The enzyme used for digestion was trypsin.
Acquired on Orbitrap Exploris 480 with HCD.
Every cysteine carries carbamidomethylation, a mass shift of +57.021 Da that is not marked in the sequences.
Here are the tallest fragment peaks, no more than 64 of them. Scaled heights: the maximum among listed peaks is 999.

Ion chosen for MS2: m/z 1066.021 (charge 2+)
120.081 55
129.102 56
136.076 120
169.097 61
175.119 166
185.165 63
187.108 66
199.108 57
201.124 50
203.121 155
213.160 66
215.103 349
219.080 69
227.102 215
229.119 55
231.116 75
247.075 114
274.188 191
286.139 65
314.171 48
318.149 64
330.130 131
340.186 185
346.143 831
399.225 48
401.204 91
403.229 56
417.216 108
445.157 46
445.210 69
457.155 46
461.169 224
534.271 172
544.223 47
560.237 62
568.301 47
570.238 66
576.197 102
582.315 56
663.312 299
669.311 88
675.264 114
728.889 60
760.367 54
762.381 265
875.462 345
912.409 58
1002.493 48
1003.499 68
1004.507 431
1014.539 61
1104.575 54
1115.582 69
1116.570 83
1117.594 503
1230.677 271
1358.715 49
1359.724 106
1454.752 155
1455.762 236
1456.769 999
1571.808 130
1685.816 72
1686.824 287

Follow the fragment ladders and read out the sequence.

The neutral mass is 2130.027 Da for the 2+ precursor at m/z 1066.021.

y ladder, read from the C-terminal end, beginning with water plus a proton (19.018):
y1 175.119: +156.101 = R
y2 274.188: +99.069 = V
y3 403.229: +129.041 = E
y4 534.271: +131.042 = M
y5 663.312: +129.041 = E
y6 762.381: +99.069 = V
y7 875.462: +113.081 = L/I
y8 1004.507: +129.045 = E
y9 1117.594: +113.087 = L/I
y10 1230.677: +113.083 = L/I
y11 1359.724: +129.047 = E
y12 1456.769: +97.045 = P
y13 1571.808: +115.039 = D
y14 1686.824: +115.016 = D
From the end of the y ladder to the whole peptide (MH+): 444.21 = residues not identified by this step

b ions read from the N-terminal end; the starting point is a proton (1.007):
b2 215.103: +214.096 = a gap that could be D + V
b3 346.143: +131.040 = M
b4 445.210: +99.067 = V
b5 560.237: +115.027 = D
b6 675.264: +115.027 = D

The steps fix <gap 214.096>MVDDPELLELVEMEVR, where a mass stands for residues that they leave open. L is written for L/I.

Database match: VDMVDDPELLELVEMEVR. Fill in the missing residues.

- VD: calculated 214.095, observed 214.096
Whole peptide: calculated 2130.022 Da, measured 2130.027.

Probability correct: 99%
Labelled peaks: 175.119 [y1], 185.165 [internal LV-CO], 187.108 [a2], 199.108 [internal PE-CO], 201.124 [internal VE-CO], 203.121 [internal MV-CO], 213.160 [internal LV], 215.103 [b2], 219.080 [internal DM-CO], 227.102 [internal PE], 229.119 [internal VE], 231.116 [internal MV], 247.075 [internal DM], 274.188 [y2], 318.149 [a3], 330.130 [internal VDD], 340.186 [internal PEL], 346.143 [b3], 403.229 [y3], 417.216 [a4], 445.210 [b4], 457.155 [internal DDPE], 461.169 [internal DMVD], 534.271 [y4], 560.237 [b5], 582.315 [internal PELLE], 663.312 [y5], 675.264 [b6], 728.889 [y12 2+], 762.381 [y6], 875.462 [y7], 1004.507 [y8], 1117.594 [y9], 1230.677 [y10], 1359.724 [y11], 1456.769 [y12], 1571.808 [y13], 1686.824 [y14]